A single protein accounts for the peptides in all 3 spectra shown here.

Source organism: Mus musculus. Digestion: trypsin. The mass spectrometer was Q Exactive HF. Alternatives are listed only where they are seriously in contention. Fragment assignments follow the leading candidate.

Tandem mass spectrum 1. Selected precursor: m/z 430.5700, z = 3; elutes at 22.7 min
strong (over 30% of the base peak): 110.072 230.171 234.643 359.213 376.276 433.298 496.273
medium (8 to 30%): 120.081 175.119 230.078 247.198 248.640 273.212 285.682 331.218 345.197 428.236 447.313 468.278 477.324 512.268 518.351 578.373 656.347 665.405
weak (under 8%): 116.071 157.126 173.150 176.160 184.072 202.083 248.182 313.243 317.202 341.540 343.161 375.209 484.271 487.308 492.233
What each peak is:
- immonium H, 110.072
- tag ion, 230.171
- y(3)^2, 285.682
- a(1), 317.202
- b(1), 345.197
- y(1), 376.276
- b(2)-64, 428.236
- y(2), 433.298
- b(2), 492.233
- b(4)-64, 656.347
Candidates, best first:
1. [TMT6plex]-DM[Oxidation]LDHGK[TMT6plex], 99%

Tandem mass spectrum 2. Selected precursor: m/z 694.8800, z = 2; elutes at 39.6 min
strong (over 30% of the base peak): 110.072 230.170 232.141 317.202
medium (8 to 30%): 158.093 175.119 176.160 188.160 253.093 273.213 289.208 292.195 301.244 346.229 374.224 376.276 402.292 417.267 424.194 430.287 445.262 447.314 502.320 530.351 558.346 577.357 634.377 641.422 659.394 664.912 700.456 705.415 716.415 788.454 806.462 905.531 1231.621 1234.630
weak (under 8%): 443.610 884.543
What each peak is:
- immonium H, 110.072
- y(1)-17, 158.093
- y(1), 175.119
- tag ion, 230.170
- y(2), 232.141
- int. HD, 253.093
- a(1), 289.208
- b(1), 317.202
- a(2), 402.292
- b(2), 430.287
- b(3), 577.357
- b(4), 634.377
- b(5), 705.415
- b(6)-18, 788.454
- b(6), 806.462
- b(7), 905.531
Candidates, best first:
1. [TMT6plex]-SLFGATVHDGR, 99%

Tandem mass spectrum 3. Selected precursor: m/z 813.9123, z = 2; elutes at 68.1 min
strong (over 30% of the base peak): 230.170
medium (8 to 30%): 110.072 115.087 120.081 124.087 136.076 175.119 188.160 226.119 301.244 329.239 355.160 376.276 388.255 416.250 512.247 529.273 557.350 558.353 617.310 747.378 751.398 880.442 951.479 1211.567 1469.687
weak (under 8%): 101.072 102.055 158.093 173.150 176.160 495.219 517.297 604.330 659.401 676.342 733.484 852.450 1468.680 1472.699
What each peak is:
- immonium Q, 101.072
- immonium E, 102.055
- immonium F, 120.081
- y(1)-17, 158.093
- y(1), 175.119
- tag ion, 230.170
- int. PQE, 355.160
- a(1), 388.255
- b(1), 416.250
- y(8)^2, 512.247
- b(2), 517.297
- y(4), 529.273
- b(3), 604.330
- y(5), 676.342
- y(6), 747.378
- b(4), 751.398
- a(5), 852.450
- b(5), 880.442
- b(6), 951.479
- y(10), 1211.567
Candidates, best first:
1. [TMT6plex]-WTSFEAFPQER, 99%

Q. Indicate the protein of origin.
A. Kelch-like protein 40 (Klhl40, Q9D783).

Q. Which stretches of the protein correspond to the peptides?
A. DMLDHGK (25-31), SLFGATVHDGR (501-511), WTSFEAFPQER (537-547).

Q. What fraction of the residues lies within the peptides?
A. The protein has 621 residues and they cover 29 of them (5%).